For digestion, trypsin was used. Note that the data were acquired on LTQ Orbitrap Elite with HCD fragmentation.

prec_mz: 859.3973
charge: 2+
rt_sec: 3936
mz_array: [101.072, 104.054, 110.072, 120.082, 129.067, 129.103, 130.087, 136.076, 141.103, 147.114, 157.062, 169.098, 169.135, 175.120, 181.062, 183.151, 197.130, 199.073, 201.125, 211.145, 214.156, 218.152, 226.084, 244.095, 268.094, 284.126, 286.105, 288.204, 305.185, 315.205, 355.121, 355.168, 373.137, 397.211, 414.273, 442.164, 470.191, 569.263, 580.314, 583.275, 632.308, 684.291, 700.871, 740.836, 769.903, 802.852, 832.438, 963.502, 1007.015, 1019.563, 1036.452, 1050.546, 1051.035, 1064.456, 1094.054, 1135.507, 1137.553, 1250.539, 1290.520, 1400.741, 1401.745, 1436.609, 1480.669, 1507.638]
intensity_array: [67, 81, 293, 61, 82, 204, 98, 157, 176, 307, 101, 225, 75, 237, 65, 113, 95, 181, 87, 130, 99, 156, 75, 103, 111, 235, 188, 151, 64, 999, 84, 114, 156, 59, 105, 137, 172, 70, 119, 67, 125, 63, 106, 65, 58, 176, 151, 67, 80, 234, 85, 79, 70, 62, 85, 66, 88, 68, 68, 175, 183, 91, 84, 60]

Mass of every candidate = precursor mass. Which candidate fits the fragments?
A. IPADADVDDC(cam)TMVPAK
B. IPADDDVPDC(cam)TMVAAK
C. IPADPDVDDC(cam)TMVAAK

A fits best. Matching b and y ions: 13 for A, 7 for B and 7 for C.

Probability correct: 99%
Interpreted peaks: 315.205 = y3, 147.114 = y1, 284.126 = int. PAD, 129.103 = y1-H2O, 802.852 = y15++, 470.191 = int. PADAD, 218.152 = y2, 373.137 = int. ADAD, 211.145 = b2, 183.151 = a2, 414.273 = y4, 130.087 = y1-NH3, 1436.609 = y13, 201.125 = y2-NH3, 1036.452 = y9, 104.054 = Imm-M, 569.263 = int. PADADV, 1250.539 = y11, 583.275 = b6, 1135.507 = y10, 1507.638 = y14, 397.211 = b4